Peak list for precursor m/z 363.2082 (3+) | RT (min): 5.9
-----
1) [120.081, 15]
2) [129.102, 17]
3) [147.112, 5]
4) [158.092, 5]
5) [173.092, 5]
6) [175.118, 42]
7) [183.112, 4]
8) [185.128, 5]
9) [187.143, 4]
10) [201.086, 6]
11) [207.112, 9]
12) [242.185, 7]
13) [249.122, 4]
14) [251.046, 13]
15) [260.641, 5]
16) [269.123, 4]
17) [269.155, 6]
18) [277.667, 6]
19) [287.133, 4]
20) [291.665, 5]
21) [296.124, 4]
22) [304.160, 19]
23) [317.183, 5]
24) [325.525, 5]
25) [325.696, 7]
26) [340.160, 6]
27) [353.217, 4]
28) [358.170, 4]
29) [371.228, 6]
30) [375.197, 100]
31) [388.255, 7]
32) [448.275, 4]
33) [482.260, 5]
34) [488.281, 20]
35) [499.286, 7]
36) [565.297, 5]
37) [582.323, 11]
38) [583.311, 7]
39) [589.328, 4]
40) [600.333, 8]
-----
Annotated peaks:
mz,ion
175.118,y1
304.160,y2
375.197,y3
488.281,y4
589.328,y5
242.185,b2
371.228,b3
499.286,b4
600.333,b5
158.092,y1-NH3
287.133,y2-NH3
358.170,y3-NH3
353.217,b3-H2O
482.260,b4-NH3
582.323,b5-H2O
583.311,b5-NH3
291.665,b5-H2O++
173.092,internal-AE-CO
185.128,internal-LA
201.086,internal-AE
Likeliest peptide: KLEQTLAER - secure
Molecular formula: C46H82N14O16
Error: -0.5 ppm
Matched intensity: 67%
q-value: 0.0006
Protein match: Myosin-2 heavy chain (mhcA, P08799)
Protein positions: 1621-1629
Species: Dictyostelium discoideum
Order taken from the database: K1-L2

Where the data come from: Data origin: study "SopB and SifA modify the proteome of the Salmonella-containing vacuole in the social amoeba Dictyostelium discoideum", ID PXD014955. Species in the dataset: Dictyostelium discoideum and Salmonella enterica subsp. enterica serovar Typhimurium str. 14028S. The sample: fraction: gel slice 2. Proteins were subjected to digestion with trypsin. Setup: Q Exactive, HCD.